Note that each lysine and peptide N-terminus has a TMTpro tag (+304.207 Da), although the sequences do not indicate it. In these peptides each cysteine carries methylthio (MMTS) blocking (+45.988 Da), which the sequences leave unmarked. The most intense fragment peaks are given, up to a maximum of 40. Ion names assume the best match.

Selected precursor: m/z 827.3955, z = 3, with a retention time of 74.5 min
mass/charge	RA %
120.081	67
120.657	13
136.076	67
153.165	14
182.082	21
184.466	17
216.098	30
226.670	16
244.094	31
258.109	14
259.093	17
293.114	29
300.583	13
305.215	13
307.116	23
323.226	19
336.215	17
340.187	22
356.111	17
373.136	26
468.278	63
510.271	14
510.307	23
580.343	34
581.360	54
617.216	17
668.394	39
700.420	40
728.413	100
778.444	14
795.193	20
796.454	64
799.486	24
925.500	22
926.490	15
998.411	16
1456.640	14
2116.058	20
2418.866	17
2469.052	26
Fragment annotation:
182.082: y1
468.278: b1
581.360: b2
668.394: b3
796.454: b4
925.500: b5
293.114: y2-H2O
778.444: b4-H2O
373.136: DQE internal
120.081: imm(F)
136.076: imm(Y)
305.215: intact tag
Ranked matches: {"YLSQEEAQAVDQELFNEY": "good, 90%"}
Precursor error: -2.8 ppm
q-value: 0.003
Source protein: NAD(P)H-hydrate epimerase (NAXE, Q8NCW5)
Position in protein: 59-76
Organism: Homo sapiens
Measured neutral mass: 2479.165 Da
Termini: one end was not made by the enzyme
Residues whose order the peaks leave open: E6-E17

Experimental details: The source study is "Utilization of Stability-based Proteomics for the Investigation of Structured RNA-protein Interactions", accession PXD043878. Taxon: Homo sapiens. Recorded for this sample: strain: LNCaP; material: nuclear lysate. The digest was prepared with trypsin. Fragment spectra were generated by HCD and measured on Orbitrap Exploris 480.